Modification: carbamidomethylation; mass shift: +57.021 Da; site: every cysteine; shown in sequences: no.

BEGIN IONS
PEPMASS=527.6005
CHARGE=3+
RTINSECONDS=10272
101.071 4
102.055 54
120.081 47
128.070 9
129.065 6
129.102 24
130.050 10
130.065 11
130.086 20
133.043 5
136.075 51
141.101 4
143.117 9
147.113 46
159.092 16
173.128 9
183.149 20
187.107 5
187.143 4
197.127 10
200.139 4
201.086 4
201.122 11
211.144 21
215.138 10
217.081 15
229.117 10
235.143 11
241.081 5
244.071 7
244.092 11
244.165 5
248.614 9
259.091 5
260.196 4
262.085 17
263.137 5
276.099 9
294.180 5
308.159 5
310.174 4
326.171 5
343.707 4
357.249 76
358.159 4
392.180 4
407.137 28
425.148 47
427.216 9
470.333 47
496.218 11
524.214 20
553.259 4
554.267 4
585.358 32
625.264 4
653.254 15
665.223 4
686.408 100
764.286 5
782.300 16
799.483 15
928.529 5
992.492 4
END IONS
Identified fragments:
- 102.06: imm. E
- 129.10: y1-H2O
- 130.09: y1-NH3
- 133.04: a1
- 136.08: imm. Y
- 147.11: y1
- 183.15: int LP-CO
- 187.14: int IT-CO
- 197.13: int IT-H2O
- 201.12: int VE-CO
- 211.14: int LP
- 215.14: int IT
- 217.08: int TD
- 229.12: int VE
- 235.14: int YV-CO
- 241.08: int EE-H2O
- 259.09: int EE
- 260.20: y2
- 262.09: b2
- 263.14: int YV
- 326.17: int DLP
- 343.71: y6 2+
- 357.25: y3
- 358.16: int VEE
- 392.18: int YVE
- 407.14: b3-H2O
- 425.15: b3
- 427.22: int TDLP
- 470.33: y4
- 496.22: a4
- 524.21: b4
- 585.36: y5
- 625.26: a5
- 653.25: b5
- 686.41: y6
- 764.29: b6-H2O
- 782.30: b6
- 799.48: y7
- 928.53: y8
Proposed peptide: CTYVEEITDLPIK, 99%
Calculated monoisotopic mass: 1579.7804 Da
Mass error: -0.4 ppm
Explained intensity: 79%
Cleavages seen: 11 of 12
Protein match: 26S proteasome non-ATPase regulatory subunit 12 (PSMD12, O00232)
Observed mass: 1579.780 Da
Residues whose order the peaks leave open: C1-T2

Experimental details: Sample from Homo sapiens. Sample conditions: material: colorectal tissue, microdissected cells (FFPE); clinical group: normal mucosa. Fragment ions were generated by HCD.